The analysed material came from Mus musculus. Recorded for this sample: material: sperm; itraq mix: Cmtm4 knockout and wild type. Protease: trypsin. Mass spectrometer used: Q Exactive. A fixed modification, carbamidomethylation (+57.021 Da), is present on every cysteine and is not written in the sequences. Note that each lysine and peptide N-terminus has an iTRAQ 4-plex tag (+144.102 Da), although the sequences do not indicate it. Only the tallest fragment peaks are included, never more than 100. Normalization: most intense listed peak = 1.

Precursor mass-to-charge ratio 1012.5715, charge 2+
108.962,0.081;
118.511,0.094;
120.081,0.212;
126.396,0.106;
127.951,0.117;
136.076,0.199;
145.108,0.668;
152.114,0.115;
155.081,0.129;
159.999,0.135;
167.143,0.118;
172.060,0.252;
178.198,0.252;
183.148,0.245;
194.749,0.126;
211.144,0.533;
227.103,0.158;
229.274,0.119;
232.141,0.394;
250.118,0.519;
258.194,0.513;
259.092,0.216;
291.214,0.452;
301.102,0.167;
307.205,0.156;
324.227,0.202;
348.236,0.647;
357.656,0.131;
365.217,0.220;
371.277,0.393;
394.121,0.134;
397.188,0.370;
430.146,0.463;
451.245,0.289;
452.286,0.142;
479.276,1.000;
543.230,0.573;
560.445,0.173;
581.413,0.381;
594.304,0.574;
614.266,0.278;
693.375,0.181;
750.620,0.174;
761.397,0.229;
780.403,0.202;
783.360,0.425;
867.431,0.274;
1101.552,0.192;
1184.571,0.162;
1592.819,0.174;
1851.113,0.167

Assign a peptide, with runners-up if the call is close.
LLPLLQTSFSSVN[Deamidated]MGK
Assignment confidence: 99%

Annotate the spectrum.
y1+ +K 291.214 | y2+ +G 348.236 | y3+ +M 479.276 | y4+ +N[Deamidated] 594.304 | y5+ +V 693.375 | y6+ +S 780.403 | y7+ +S 867.431 | b1+ +L 258.194 | b2+ +L 371.277 | b4+ +PL 581.413 | y10-H2O+ 1184.571 | internal-LPL 324.227 | internal-PLLQ 452.286 | imm(F) 120.081 | cleaved tag 145.108

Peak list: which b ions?
b1, b2 and b4.

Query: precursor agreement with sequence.
Referenced to the computed m/z of 1012.5706, the error is +0.8 ppm.